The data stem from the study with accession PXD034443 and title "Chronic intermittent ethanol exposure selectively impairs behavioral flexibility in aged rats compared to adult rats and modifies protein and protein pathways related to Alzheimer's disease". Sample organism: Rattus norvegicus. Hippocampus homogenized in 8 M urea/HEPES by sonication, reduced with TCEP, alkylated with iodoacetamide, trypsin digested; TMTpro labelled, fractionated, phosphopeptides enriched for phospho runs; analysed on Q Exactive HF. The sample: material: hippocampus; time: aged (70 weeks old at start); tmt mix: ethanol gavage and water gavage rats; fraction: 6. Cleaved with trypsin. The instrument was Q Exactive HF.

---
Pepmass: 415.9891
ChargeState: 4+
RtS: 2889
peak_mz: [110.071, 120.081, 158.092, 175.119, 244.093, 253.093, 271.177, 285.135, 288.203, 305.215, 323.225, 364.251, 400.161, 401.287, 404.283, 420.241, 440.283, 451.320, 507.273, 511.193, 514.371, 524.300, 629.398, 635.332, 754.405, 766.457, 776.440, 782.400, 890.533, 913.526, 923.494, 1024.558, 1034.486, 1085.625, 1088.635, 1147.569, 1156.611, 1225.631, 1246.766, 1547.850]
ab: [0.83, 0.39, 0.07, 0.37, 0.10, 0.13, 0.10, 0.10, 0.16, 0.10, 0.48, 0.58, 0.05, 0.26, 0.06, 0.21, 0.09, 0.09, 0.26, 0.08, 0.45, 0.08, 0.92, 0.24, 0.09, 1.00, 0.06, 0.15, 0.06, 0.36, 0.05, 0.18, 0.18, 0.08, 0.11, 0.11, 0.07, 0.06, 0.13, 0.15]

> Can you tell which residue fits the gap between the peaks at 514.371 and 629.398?
Observed 115.027, residue mass 115.027, matched to aspartate (D).

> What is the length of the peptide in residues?
11 residues long.

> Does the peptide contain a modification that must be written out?
Yep: a TMTpro tag on the N-terminus.

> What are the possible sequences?
* (tmtpro)-LSDQFHDILIR (confidence 99%)

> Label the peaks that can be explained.
* 110.07 = H immonium
* 120.08 = F immonium
* 158.09 = y1-NH3+
* 175.12 = y1+
* 244.09 = DQ internal
* 253.09 = HD internal
* 271.18 = y2-NH3+
* 285.14 = FH internal
* 288.20 = y2+
* 305.22 = intact tag
* 400.16 = FHD internal
* 401.29 = y3+
* 514.37 = y4+
* 629.40 = y5+
* 766.46 = y6+
* 913.53 = y7+
* 1024.56 = y8-NH3+
* 1147.57 = b7+
* 1156.61 = y9+
* 1225.63 = y10-H2O+

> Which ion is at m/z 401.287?
m/z 401.287 represents y3+, namely the last 3 residues (LIR), charge 1+.

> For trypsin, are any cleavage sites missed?
No missed sites.

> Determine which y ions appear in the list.
y1, y2, y3, y4, y5, y6, y7 and y9.

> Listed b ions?
b7.